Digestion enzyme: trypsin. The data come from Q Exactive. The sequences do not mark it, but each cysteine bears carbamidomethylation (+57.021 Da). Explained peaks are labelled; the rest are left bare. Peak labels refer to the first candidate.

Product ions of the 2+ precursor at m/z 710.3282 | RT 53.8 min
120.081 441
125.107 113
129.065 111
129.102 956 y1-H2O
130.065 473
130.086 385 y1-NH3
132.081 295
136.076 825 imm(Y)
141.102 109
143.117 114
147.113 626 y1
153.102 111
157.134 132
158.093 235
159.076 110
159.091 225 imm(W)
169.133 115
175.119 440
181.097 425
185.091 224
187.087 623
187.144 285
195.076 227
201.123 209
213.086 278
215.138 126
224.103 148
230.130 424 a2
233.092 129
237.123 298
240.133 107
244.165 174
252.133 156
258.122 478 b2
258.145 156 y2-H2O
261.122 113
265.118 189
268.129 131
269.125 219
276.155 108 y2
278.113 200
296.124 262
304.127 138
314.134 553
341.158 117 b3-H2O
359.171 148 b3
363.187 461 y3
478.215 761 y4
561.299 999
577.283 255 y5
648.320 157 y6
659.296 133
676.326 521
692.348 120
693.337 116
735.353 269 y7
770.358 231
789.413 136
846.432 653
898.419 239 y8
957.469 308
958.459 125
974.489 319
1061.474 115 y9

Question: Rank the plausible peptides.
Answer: AWTYYSAVN[+0.9840]SEK (near certain)

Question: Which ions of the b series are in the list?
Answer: b2 and b3.

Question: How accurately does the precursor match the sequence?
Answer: From the calculated m/z, 710.3250, an error of +4.5 ppm follows.